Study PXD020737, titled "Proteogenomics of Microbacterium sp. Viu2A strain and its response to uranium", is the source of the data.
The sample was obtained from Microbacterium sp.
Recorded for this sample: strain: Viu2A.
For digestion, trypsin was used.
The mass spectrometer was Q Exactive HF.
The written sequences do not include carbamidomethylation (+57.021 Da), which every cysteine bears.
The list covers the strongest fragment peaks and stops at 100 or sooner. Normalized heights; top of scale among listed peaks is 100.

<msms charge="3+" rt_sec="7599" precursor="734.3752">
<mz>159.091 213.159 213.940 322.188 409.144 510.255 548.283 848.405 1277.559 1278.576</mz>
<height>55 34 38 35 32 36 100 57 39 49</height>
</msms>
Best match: VLIANSNLVGDWANWPEFR - fairly confident, 90%
Formula: C102H149N27O28 | Precursor error: -1.3 ppm | Matched intensity: 67% | Cleavages seen: 5 of 18 | Measured neutral mass: 2200.104 Da
Peak assignments: 322.19 y2, 548.28 y4, 848.41 y6, 1277.56 y10, 213.16 b2, 159.09 imm. W